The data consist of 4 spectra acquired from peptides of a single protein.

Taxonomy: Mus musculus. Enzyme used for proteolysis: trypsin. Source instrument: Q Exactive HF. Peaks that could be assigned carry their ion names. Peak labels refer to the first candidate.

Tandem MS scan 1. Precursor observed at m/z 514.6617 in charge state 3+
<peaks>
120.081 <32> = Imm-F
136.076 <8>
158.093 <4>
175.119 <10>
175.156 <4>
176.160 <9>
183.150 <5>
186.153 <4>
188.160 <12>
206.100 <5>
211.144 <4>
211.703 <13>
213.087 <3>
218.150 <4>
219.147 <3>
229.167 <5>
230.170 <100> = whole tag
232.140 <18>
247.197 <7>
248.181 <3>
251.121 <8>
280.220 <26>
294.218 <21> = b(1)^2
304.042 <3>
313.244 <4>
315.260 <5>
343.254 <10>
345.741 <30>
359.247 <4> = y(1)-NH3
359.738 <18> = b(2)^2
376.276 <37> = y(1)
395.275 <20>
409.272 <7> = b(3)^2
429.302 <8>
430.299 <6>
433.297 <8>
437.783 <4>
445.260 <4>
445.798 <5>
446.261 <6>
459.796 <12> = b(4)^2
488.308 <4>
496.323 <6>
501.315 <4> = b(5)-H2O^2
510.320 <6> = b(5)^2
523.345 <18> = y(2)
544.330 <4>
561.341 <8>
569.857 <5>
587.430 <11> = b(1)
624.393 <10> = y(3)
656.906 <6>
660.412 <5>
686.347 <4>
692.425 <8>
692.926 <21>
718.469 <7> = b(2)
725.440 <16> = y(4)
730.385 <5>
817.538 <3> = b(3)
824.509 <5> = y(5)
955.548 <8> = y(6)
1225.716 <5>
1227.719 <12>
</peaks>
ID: [+229.1629]-K[+229.1629]MVTTFK[+229.1629]
Certainty: confident, 99%

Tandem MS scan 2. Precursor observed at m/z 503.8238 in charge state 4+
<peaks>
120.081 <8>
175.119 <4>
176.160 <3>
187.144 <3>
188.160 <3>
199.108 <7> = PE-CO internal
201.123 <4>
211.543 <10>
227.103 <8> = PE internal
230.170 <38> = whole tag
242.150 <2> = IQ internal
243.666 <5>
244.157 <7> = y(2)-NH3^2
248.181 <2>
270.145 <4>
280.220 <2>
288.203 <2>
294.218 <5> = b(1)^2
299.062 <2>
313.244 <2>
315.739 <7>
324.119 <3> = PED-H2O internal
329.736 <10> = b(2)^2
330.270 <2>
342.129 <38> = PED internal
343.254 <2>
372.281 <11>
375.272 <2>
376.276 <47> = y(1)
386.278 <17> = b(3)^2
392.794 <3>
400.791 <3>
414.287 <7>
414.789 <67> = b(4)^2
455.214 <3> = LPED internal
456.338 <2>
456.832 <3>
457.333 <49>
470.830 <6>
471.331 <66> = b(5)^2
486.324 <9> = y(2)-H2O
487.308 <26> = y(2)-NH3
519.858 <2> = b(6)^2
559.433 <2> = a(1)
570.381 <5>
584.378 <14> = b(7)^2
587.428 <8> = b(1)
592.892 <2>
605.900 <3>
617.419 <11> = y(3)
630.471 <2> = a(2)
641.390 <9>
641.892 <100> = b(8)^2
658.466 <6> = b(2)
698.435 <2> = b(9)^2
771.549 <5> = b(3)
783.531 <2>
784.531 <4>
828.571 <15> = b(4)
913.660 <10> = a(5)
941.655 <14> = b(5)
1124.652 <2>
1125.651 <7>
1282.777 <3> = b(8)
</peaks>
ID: [+229.1629]-K[+229.1629]AIGLPEDLIQK[+229.1629]
Certainty: confident, 99%

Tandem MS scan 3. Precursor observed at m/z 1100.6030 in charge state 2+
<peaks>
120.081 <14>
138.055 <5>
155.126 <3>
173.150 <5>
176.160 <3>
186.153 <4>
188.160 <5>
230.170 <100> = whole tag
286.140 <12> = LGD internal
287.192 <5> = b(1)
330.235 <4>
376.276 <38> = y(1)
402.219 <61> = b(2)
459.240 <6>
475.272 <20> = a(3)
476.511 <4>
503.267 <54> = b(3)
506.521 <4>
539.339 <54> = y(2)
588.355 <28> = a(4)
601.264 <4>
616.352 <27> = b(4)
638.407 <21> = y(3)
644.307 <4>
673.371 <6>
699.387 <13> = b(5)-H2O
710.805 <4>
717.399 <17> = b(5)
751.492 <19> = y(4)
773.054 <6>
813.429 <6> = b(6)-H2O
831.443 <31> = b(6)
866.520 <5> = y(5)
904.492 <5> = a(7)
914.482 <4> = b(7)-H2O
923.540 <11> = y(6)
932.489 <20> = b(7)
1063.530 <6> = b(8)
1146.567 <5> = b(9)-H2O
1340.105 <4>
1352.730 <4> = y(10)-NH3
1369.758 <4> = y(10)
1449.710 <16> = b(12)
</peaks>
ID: [+229.1629]-GDTITNTMTLGDIVYK[+229.1629]
Certainty: confident, 99%

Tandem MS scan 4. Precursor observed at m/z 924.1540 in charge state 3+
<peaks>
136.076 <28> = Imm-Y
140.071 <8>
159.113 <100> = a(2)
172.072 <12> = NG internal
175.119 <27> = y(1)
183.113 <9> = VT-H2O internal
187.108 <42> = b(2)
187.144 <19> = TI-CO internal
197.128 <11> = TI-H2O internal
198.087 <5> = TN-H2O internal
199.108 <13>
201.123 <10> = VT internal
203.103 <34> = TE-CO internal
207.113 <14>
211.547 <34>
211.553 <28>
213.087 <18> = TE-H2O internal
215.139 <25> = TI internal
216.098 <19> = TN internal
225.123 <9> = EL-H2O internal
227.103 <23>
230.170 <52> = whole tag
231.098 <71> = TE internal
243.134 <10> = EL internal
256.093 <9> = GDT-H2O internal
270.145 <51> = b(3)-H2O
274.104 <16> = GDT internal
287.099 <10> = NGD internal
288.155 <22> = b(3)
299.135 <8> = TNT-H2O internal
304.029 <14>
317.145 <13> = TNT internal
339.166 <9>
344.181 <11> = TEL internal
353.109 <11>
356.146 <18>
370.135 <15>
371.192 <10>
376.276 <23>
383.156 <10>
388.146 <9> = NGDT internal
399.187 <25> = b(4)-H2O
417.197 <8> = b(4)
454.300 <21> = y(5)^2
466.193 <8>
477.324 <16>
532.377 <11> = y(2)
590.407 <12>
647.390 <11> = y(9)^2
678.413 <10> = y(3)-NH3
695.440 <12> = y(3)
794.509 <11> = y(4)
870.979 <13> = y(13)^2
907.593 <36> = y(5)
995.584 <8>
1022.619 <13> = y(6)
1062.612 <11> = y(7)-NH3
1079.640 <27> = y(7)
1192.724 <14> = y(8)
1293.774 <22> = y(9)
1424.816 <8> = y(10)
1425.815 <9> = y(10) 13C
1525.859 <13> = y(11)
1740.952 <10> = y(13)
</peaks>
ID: SVTELNGDTITNTMTLGDIVYK[+229.1629]R
Certainty: confident, 99%

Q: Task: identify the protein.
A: Fatty acid-binding protein, liver (Fabp1, P12710).

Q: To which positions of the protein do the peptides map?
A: KAIGLPEDLIQK (20-31), KMVTTFK (90-96), SVTELNGDTITNTMTLGDIVYKR (100-122), GDTITNTMTLGDIVYK (106-121).

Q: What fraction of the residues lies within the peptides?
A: That is 42 of 127 residues, so 33%.